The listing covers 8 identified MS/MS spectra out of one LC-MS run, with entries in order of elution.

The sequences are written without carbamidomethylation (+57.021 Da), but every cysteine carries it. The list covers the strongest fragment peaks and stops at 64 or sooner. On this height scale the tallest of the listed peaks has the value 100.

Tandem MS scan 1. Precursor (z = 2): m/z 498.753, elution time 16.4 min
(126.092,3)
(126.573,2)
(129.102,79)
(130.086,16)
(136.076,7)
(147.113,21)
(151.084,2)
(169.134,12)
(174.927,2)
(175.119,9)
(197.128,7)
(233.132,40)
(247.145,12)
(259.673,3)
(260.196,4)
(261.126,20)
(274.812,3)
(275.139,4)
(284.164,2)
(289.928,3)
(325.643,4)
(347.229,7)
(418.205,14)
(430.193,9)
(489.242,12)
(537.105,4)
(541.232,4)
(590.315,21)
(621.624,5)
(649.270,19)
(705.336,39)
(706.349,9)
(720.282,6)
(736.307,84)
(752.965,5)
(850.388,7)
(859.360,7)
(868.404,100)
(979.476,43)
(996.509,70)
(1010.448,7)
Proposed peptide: KYDENSLK [0.99]
Peak labels:
(126.092,3) (?)
(126.573,2) (?)
(129.102,79) (y1-H2O)
(130.086,16) (y1-NH3)
(136.076,7) (Y immonium)
(147.113,21) (y1)
(151.084,2) (?)
(169.134,12) (?)
(174.927,2) (?)
(175.119,9) (?)
(197.128,7) (?)
(233.132,40) (?)
(247.145,12) (?)
(259.673,3) (?)
(260.196,4) (y2)
(261.126,20) (?)
(274.812,3) (?)
(275.139,4) (b2-NH3)
(284.164,2) (?)
(289.928,3) (?)
(325.643,4) (b5^2)
(347.229,7) (y3)
(418.205,14) (?)
(430.193,9) (?)
(489.242,12) (?)
(537.105,4) (?)
(541.232,4) (?)
(590.315,21) (y5)
(621.624,5) (?)
(649.270,19) (?)
(705.336,39) (y6)
(706.349,9) (?)
(720.282,6) (b6-NH3)
(736.307,84) (?)
(752.965,5) (?)
(850.388,7) (b7)
(859.360,7) (?)
(868.404,100) (y7)
(979.476,43) (?)
(996.509,70) (?)
(1010.448,7) (?)

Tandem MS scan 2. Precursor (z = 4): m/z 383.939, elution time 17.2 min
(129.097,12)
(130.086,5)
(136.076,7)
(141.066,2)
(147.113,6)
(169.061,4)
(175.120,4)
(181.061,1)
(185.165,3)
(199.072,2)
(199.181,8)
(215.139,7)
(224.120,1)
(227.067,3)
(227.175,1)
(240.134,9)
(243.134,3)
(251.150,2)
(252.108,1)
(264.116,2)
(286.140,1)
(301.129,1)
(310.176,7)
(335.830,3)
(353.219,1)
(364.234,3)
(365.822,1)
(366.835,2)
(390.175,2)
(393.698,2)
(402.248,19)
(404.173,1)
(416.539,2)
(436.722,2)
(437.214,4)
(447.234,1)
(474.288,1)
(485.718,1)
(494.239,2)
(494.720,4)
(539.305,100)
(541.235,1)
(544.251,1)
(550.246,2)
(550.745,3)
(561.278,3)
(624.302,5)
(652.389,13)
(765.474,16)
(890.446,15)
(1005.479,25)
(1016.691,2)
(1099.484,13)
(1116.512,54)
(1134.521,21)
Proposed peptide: EGVLEDSNKNHYK [0.99]
Peak labels:
(129.097,12) (?)
(130.086,5) (y1-NH3)
(136.076,7) (Y immonium)
(141.066,2) (?)
(147.113,6) (y1)
(169.061,4) (b2-H2O)
(175.120,4) (?)
(181.061,1) (?)
(185.165,3) (?)
(199.072,2) (?)
(199.181,8) (?)
(215.139,7) (internal-LE-CO)
(224.120,1) (y3^2)
(227.067,3) (?)
(227.175,1) (?)
(240.134,9) (?)
(243.134,3) (internal-LE)
(251.150,2) (?)
(252.108,1) (internal-NH)
(264.116,2) (?)
(286.140,1) (b3)
(301.129,1) (internal-HY)
(310.176,7) (y2)
(335.830,3) (y8^3)
(353.219,1) (?)
(364.234,3) (?)
(365.822,1) (?)
(366.835,2) (?)
(390.175,2) (?)
(393.698,2) (y6-NH3^2)
(402.248,19) (?)
(404.173,1) (?)
(416.539,2) (y10^3)
(436.722,2) (y7-H2O^2)
(437.214,4) (y7-NH3^2)
(447.234,1) (y3)
(474.288,1) (?)
(485.718,1) (?)
(494.239,2) (y8-H2O^2)
(494.720,4) (?)
(539.305,100) (?)
(541.235,1) (?)
(544.251,1) (y4-NH3)
(550.246,2) (?)
(550.745,3) (?)
(561.278,3) (y4)
(624.302,5) (y10^2)
(652.389,13) (?)
(765.474,16) (?)
(890.446,15) (y7)
(1005.479,25) (y8)
(1016.691,2) (?)
(1099.484,13) (?)
(1116.512,54) (y9-H2O)
(1134.521,21) (y9)

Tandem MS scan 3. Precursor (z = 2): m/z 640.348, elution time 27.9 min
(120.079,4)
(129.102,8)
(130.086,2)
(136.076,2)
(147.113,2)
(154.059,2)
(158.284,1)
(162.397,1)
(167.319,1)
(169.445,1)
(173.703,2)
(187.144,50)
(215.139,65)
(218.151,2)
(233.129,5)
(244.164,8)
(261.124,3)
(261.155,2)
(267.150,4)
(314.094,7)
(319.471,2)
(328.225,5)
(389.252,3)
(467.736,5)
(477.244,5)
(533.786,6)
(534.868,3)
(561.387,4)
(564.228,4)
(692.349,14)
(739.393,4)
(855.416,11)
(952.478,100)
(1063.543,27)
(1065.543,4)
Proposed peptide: TIIPYSTDKNK [0.99]
Peak labels:
(120.079,4) (?)
(129.102,8) (y1-H2O)
(130.086,2) (y1-NH3)
(136.076,2) (Y immonium)
(147.113,2) (y1)
(154.059,2) (?)
(158.284,1) (?)
(162.397,1) (?)
(167.319,1) (?)
(169.445,1) (?)
(173.703,2) (?)
(187.144,50) (a2)
(215.139,65) (b2)
(218.151,2) (?)
(233.129,5) (internal-PY-CO)
(244.164,8) (?)
(261.124,3) (internal-PY)
(261.155,2) (y2)
(267.150,4) (?)
(314.094,7) (?)
(319.471,2) (?)
(328.225,5) (b3)
(389.252,3) (y3)
(467.736,5) (y8-H2O^2)
(477.244,5) (?)
(533.786,6) (?)
(534.868,3) (?)
(561.387,4) (?)
(564.228,4) (internal-PYSTD)
(692.349,14) (y6)
(739.393,4) (?)
(855.416,11) (y7)
(952.478,100) (y8)
(1063.543,27) (?)
(1065.543,4) (y9)

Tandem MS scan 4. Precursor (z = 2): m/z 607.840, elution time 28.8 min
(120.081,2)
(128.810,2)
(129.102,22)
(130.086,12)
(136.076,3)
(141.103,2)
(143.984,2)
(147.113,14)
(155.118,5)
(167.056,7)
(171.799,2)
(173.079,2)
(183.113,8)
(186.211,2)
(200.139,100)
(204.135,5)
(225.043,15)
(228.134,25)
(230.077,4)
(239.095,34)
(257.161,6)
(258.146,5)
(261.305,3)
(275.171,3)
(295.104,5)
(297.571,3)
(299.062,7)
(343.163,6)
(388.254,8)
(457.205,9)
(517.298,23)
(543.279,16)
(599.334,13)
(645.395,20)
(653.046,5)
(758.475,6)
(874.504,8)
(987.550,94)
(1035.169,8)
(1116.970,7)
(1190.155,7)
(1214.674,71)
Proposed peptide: NINDIKELQK [0.99]
Peak labels:
(120.081,2) (?)
(128.810,2) (?)
(129.102,22) (y1-H2O)
(130.086,12) (y1-NH3)
(136.076,3) (?)
(141.103,2) (?)
(143.984,2) (?)
(147.113,14) (y1)
(155.118,5) (?)
(167.056,7) (?)
(171.799,2) (?)
(173.079,2) (?)
(183.113,8) (?)
(186.211,2) (?)
(200.139,100) (a2)
(204.135,5) (?)
(225.043,15) (?)
(228.134,25) (b2)
(230.077,4) (internal-ND)
(239.095,34) (?)
(257.161,6) (y2-H2O)
(258.146,5) (y2-NH3)
(261.305,3) (?)
(275.171,3) (y2)
(295.104,5) (?)
(297.571,3) (?)
(299.062,7) (?)
(343.163,6) (internal-IND)
(388.254,8) (y3)
(457.205,9) (b4)
(517.298,23) (y4)
(543.279,16) (?)
(599.334,13) (parent-NH3^2)
(645.395,20) (y5)
(653.046,5) (?)
(758.475,6) (y6)
(874.504,8) (?)
(987.550,94) (y8)
(1035.169,8) (?)
(1116.970,7) (?)
(1190.155,7) (?)
(1214.674,71) (parent)

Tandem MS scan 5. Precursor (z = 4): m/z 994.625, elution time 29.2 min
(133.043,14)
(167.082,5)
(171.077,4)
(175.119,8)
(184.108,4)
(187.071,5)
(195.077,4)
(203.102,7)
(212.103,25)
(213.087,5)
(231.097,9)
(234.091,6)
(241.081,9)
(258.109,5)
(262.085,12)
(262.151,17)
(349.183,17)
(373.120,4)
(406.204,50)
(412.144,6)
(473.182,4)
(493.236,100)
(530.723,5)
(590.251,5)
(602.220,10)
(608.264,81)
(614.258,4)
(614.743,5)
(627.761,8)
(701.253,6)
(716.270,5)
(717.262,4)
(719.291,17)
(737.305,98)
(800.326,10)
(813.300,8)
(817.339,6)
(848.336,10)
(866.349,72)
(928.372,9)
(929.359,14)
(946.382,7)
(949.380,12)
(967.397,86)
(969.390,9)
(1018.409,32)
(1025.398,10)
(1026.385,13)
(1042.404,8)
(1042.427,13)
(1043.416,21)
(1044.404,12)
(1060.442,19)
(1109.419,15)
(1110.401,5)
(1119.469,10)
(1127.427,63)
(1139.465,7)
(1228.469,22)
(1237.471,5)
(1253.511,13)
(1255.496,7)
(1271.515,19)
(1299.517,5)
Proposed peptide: QEGDKCVENPDPTCNENNGGCDADATCTEEDSGSSR [0.90]
Peak labels:
(133.043,14) (C(cam) immonium)
(167.082,5) (?)
(171.077,4) (?)
(175.119,8) (y1)
(184.108,4) (internal-NP-CO)
(187.071,5) (internal-EG)
(195.077,4) (?)
(203.102,7) (internal-TE-CO)
(212.103,25) (internal-NP)
(213.087,5) (internal-PD)
(231.097,9) (internal-TE)
(234.091,6) (internal-TC-CO)
(241.081,9) (b2-NH3)
(258.109,5) (b2)
(262.085,12) (internal-TC)
(262.151,17) (y2)
(349.183,17) (y3)
(373.120,4) (?)
(406.204,50) (y4)
(412.144,6) (b4-H2O)
(473.182,4) (internal-PTCN)
(493.236,100) (y5)
(530.723,5) (b9^2)
(590.251,5) (y6-H2O)
(602.220,10) (internal-PTCNE)
(608.264,81) (y6)
(614.258,4) (?)
(614.743,5) (y11^2)
(627.761,8) (b11-H2O^2)
(701.253,6) (b6-NH3)
(716.270,5) (internal-PTCNEN)
(717.262,4) (?)
(719.291,17) (y7-H2O)
(737.305,98) (y7)
(800.326,10) (b7-NH3)
(813.300,8) (?)
(817.339,6) (?)
(848.336,10) (y8-H2O)
(866.349,72) (y8)
(928.372,9) (?)
(929.359,14) (b8-NH3)
(946.382,7) (?)
(949.380,12) (y9-H2O)
(967.397,86) (y9)
(969.390,9) (?)
(1018.409,32) (?)
(1025.398,10) (?)
(1026.385,13) (?)
(1042.404,8) (b18-H2O^2)
(1042.427,13) (b9-H2O)
(1043.416,21) (b9-NH3)
(1044.404,12) (?)
(1060.442,19) (b9)
(1109.419,15) (y10-H2O)
(1110.401,5) (y10-NH3)
(1119.469,10) (?)
(1127.427,63) (y10)
(1139.465,7) (?)
(1228.469,22) (y11)
(1237.471,5) (?)
(1253.511,13) (?)
(1255.496,7) (b11-NH3)
(1271.515,19) (?)
(1299.517,5) (y12)

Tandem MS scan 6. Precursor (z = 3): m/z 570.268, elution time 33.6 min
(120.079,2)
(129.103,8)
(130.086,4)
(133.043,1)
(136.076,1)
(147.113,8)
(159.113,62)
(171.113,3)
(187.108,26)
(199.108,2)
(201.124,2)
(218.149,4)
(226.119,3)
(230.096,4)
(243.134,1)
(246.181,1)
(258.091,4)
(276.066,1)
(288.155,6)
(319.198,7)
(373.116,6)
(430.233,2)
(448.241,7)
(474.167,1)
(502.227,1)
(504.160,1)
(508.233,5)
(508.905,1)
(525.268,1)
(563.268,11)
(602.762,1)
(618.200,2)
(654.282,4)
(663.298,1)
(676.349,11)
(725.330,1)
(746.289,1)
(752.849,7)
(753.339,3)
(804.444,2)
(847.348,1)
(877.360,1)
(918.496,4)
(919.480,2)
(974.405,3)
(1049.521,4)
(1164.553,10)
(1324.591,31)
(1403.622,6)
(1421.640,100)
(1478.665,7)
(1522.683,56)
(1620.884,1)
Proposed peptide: SVTPCDMNKLDETAK [0.99]
Peak labels:
(120.079,2) (?)
(129.103,8) (y1-H2O)
(130.086,4) (y1-NH3)
(133.043,1) (C(cam) immonium)
(136.076,1) (?)
(147.113,8) (y1)
(159.113,62) (a2)
(171.113,3) (internal-TP-CO)
(187.108,26) (b2)
(199.108,2) (internal-TP)
(201.124,2) (y2-NH3)
(218.149,4) (y2)
(226.119,3) (?)
(230.096,4) (internal-PC-CO)
(243.134,1) (?)
(246.181,1) (?)
(258.091,4) (internal-PC)
(276.066,1) (internal-CD)
(288.155,6) (b3)
(319.198,7) (y3)
(373.116,6) (internal-PCD)
(430.233,2) (y4-H2O)
(448.241,7) (y4)
(474.167,1) (internal-TPCD)
(502.227,1) (?)
(504.160,1) (internal-PCDM)
(508.233,5) (y13^3)
(508.905,1) (?)
(525.268,1) (y9^2)
(563.268,11) (y5)
(602.762,1) (?)
(618.200,2) (internal-PCDMN)
(654.282,4) (y11-NH3^2)
(663.298,1) (?)
(676.349,11) (y6)
(725.330,1) (?)
(746.289,1) (?)
(752.849,7) (y13-H2O^2)
(753.339,3) (y13-NH3^2)
(804.444,2) (y7)
(847.348,1) (?)
(877.360,1) (?)
(918.496,4) (y8)
(919.480,2) (?)
(974.405,3) (?)
(1049.521,4) (y9)
(1164.553,10) (y10)
(1324.591,31) (y11)
(1403.622,6) (y12-H2O)
(1421.640,100) (y12)
(1478.665,7) (?)
(1522.683,56) (y13)
(1620.884,1) (?)

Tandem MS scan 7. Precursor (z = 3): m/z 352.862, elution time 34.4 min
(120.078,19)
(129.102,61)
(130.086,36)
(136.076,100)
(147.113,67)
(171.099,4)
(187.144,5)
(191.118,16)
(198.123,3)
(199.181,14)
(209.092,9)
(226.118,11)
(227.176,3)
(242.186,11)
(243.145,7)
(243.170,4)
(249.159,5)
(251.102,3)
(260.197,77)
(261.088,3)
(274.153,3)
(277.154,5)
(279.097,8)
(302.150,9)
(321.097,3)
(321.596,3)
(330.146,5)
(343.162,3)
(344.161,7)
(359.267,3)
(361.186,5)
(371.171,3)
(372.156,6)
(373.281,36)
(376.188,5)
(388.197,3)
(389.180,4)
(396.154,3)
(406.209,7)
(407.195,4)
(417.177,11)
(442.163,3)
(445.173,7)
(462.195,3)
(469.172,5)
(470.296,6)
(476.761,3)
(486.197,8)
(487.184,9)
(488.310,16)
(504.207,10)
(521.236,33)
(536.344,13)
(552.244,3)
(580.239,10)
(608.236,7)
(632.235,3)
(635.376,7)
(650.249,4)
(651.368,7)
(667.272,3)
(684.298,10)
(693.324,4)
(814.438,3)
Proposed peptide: NKYDYLLK [0.98]
Peak labels:
(120.078,19) (?)
(129.102,61) (y1-H2O)
(130.086,36) (y1-NH3)
(136.076,100) (Y immonium)
(147.113,67) (y1)
(171.099,4) (?)
(187.144,5) (y3^2)
(191.118,16) (?)
(198.123,3) (?)
(199.181,14) (internal-LL-CO)
(209.092,9) (?)
(226.118,11) (b2-NH3)
(227.176,3) (internal-LL)
(242.186,11) (y2-H2O)
(243.145,7) (b2)
(243.170,4) (y2-NH3)
(249.159,5) (internal-YL-CO)
(251.102,3) (internal-YD-CO)
(260.197,77) (y2)
(261.088,3) (?)
(274.153,3) (?)
(277.154,5) (internal-YL)
(279.097,8) (internal-YD)
(302.150,9) (?)
(321.097,3) (?)
(321.596,3) (?)
(330.146,5) (?)
(343.162,3) (?)
(344.161,7) (?)
(359.267,3) (?)
(361.186,5) (?)
(371.171,3) (?)
(372.156,6) (?)
(373.281,36) (y3)
(376.188,5) (?)
(388.197,3) (b3-H2O)
(389.180,4) (b3-NH3)
(396.154,3) (?)
(406.209,7) (b3)
(407.195,4) (internal-KYD)
(417.177,11) (?)
(442.163,3) (internal-YDY)
(445.173,7) (?)
(462.195,3) (?)
(469.172,5) (?)
(470.296,6) (?)
(476.761,3) (?)
(486.197,8) (?)
(487.184,9) (?)
(488.310,16) (?)
(504.207,10) (b4-NH3)
(521.236,33) (b4)
(536.344,13) (y4)
(552.244,3) (?)
(580.239,10) (?)
(608.236,7) (?)
(632.235,3) (?)
(635.376,7) (?)
(650.249,4) (?)
(651.368,7) (y5)
(667.272,3) (b5-NH3)
(684.298,10) (b5)
(693.324,4) (?)
(814.438,3) (y6)

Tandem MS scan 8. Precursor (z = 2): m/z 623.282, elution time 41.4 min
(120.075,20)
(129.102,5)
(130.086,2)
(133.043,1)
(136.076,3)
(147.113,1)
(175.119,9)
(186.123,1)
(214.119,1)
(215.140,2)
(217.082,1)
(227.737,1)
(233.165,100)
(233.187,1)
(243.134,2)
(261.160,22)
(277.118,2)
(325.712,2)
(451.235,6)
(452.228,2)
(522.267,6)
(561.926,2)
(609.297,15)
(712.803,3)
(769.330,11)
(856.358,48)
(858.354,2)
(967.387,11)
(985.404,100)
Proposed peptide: FIESCSAFER [0.99]
Peak labels:
(120.075,20) (?)
(129.102,5) (?)
(130.086,2) (?)
(133.043,1) (C(cam) immonium)
(136.076,3) (?)
(147.113,1) (?)
(175.119,9) (y1)
(186.123,1) (?)
(214.119,1) (?)
(215.140,2) (internal-IE-CO)
(217.082,1) (internal-ES)
(227.737,1) (?)
(233.165,100) (a2)
(233.187,1) (?)
(243.134,2) (internal-IE)
(261.160,22) (b2)
(277.118,2) (internal-FE)
(325.712,2) (?)
(451.235,6) (y3)
(452.228,2) (?)
(522.267,6) (y4)
(561.926,2) (?)
(609.297,15) (y5)
(712.803,3) (?)
(769.330,11) (y6)
(856.358,48) (y7)
(858.354,2) (?)
(967.387,11) (y8-H2O)
(985.404,100) (y8)

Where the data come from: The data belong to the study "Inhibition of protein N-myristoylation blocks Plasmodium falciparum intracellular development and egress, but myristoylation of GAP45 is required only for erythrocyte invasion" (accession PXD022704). Taxonomy: Plasmodium falciparum 3D7. Experimental condition: strain: 3D7; material: schizont-stage parasites (saponin-lysed infected erythrocytes); treatment: vehicle (DMSO); time: 11 hours labelling, 34 to 45 hours post-invasion; medium: RPMI 1640 with Albumax II; extract: YnMyr-labelled proteins, neutravidin enriched. The proteins were cleaved with trypsin. Instrument: Q Exactive.